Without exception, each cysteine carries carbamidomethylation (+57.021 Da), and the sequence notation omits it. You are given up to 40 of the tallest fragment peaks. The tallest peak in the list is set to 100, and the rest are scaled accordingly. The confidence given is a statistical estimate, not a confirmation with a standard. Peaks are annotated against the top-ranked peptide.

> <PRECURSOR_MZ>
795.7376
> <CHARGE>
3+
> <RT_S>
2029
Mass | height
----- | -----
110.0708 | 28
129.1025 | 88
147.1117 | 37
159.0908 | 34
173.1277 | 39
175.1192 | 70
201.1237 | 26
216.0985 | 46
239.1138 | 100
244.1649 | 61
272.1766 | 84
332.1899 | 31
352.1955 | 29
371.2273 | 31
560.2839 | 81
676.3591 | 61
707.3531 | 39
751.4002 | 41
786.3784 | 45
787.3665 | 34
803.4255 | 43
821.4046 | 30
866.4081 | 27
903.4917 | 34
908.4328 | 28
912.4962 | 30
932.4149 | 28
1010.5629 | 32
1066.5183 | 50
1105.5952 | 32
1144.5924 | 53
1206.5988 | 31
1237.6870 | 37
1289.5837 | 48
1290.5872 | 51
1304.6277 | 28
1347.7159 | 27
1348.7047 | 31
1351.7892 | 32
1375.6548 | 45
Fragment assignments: 147.1117 [y1]; 332.1899 [y3]; 676.3591 [y7]; 903.4917 [y9]; 560.2839 [y11^2]; 1206.5988 [y12]; 201.1237 [b2]; 1066.5183 [b10]; 129.1025 [y1-H2O]; 173.1277 [a2]; 352.1955 [internal HTI]; 110.0708 [immonium H]
Sequence: SIPHTISSDQLSSENLSSAVGQK (0.90)
Modifications: none | Chemical formula: C99H165N29O39 | Theoretical neutral mass: 2384.1819 Da | Explained intensity: 31% | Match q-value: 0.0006 | Protein match: von Willebrand factor A domain-containing protein 8 (VWA8, F1MIM5) | Species: Bos taurus | Precursor neutral mass: 2384.191 Da | Order taken from the database: S1-I2, P3-Q10, S13-E14, N15-L16, S17-V20, G21-Q22

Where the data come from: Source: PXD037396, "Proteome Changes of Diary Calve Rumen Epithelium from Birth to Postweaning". This one is from Bos taurus. Digest: trypsin. Instrument = Q Exactive HF; fragmentation = HCD.